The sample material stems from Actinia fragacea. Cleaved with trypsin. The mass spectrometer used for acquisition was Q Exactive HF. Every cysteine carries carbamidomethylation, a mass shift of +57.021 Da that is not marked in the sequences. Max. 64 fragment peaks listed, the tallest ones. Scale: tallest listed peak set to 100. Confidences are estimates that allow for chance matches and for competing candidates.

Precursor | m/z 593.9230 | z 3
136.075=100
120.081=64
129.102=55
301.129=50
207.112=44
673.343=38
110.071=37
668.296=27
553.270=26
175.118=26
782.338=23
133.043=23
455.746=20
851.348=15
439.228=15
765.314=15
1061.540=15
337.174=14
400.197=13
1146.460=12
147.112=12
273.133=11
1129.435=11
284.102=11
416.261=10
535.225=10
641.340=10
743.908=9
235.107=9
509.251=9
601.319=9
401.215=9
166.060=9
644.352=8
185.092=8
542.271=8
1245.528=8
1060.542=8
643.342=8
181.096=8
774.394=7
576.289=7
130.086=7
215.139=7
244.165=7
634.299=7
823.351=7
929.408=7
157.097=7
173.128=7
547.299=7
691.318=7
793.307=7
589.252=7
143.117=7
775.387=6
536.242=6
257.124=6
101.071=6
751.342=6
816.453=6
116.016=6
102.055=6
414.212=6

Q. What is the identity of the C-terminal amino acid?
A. Arginine, i.e. R.

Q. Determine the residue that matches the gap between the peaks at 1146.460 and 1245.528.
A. A gap of 99.068 fits valine (V), residue mass 99.068.

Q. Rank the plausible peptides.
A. AYYHVGCFNDNTYR (prob. 0.99)

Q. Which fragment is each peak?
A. 175.118 y1, 439.228 y3, 553.270 y4, 668.296 y5, 782.338 y6, 929.408 y7, 1146.460 y9, 1245.528 y10, 235.107 b2, 535.225 b4, 634.299 b5, 691.318 b6, 851.348 b7, 536.242 y4-NH3, 765.314 y6-NH3, 1129.435 y9-NH3, 207.112 a2, 823.351 a7, 129.102 int(VG-CO), 157.097 int(VG), 400.197 int(YHV), 110.071 imm(H), 120.081 imm(F), 133.043 imm(C(cam)), 136.075 imm(Y)
Probable second peptide in the scan: YHIQVCTTTPCQLR/3 at m/z 592.96, with 301.129 b2, 414.212 b3, 416.261 y3, 542.271 b4, 576.289 y4, 641.340 b5, 673.343 y5, 774.394 y6